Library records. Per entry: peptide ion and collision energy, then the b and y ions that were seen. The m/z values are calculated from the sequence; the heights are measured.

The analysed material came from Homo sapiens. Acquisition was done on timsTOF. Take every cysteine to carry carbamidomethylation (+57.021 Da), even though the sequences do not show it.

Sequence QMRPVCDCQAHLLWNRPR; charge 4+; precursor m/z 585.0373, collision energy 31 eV
	546.315 78 [y8 2+]
	581.833 100 [y9 2+]
	612.329 19 [b5]
	725.878 52 [y11 2+]
	783.391 59 [y12 2+]
	863.407 18 [y13 2+]
	887.386 76 [b7]
	955.435 67 [b15 2+]
	1246.513 38 [b10]

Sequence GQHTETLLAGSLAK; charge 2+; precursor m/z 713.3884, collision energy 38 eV
	323.146 100 [b3]
	331.234 60 [y3]
	418.266 28 [y4]
	424.194 43 [b4]
	546.325 53 [y6]
	553.237 29 [b5]
	654.284 11 [b6]
	659.409 79 [y7]
	767.368 68 [b7]
	772.493 23 [y8]
	873.540 36 [y9]
	880.452 83 [b8]
	951.489 51 [b9]
	1002.583 47 [y10]
	1008.511 11 [b10]
	1095.543 63 [b11]
	1103.631 72 [y11]
	1240.690 56 [y12]

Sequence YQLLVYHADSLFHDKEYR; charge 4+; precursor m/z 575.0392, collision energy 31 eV
	292.129 57 [b2]
	338.182 100 [y2]
	405.213 53 [b3]
	424.206 59 [y6 2+]
	467.225 48 [y3]
	497.741 56 [y7 2+]
	595.320 22 [y4]
	597.799 36 [y9 2+]
	655.312 67 [y10 2+]
	690.831 92 [y11 2+]
	710.347 51 [y5]
	759.360 42 [y12 2+]
	840.892 41 [y13 2+]
	847.406 57 [y6]
	890.426 47 [y14 2+]
	946.968 60 [y15 2+]
	994.474 51 [y7]
	1003.510 51 [y16 2+]
	1194.590 61 [y9]
	1309.617 42 [y10]

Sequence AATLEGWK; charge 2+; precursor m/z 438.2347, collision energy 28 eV
	244.129 63 [b3]
	333.192 81 [y2]
	357.213 63 [b4]
	390.214 58 [y3]
	519.256 100 [y4]
	632.340 96 [y5]
	733.388 45 [y6]
	804.425 59 [y7]

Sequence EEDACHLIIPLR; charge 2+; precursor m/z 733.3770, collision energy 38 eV
	385.256 100 [y3]
	445.157 23 [b4]
	498.340 28 [y4]
	605.187 20 [b5]
	611.424 38 [y5]
	724.508 24 [y6]
	742.246 33 [b6]
	855.330 43 [b7]
	861.567 23 [y7]
	968.414 18 [b8]
	1021.598 30 [y8]
	1081.498 34 [b9]
	1092.635 13 [y9]
	1207.662 10 [y10]
	1336.704 16 [y11]

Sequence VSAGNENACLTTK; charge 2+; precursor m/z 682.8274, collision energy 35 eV
	349.208 100 [y3]
	558.252 60 [b6]
	672.295 37 [b7]
	693.360 70 [y6]
	807.403 72 [y7]
	936.445 55 [y8]
	1050.488 99 [y9]
	1107.510 77 [y10]
	1178.547 92 [y11]

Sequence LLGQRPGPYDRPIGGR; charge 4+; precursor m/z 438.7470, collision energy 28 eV
	289.162 37 [y3]
	467.249 40 [y8 2+]
	499.299 30 [y5]
	568.357 45 [b5]
	592.812 100 [y11 2+]
	655.400 23 [y6]
	763.403 36 [y14 2+]
	1087.564 7 [y10]

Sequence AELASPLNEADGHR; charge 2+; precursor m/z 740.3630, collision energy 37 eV
	314.171 77 [b3]
	369.199 54 [y3]
	385.208 43 [b4]
	472.240 100 [b5]
	484.226 35 [y4]
	555.263 26 [y5]
	682.377 43 [b7]
	684.306 46 [y6]
	798.349 34 [y7]
	1008.486 47 [y9]
	1095.518 38 [y10]
	1166.555 26 [y11]
	1168.548 18 [b12]
	1279.639 23 [y12]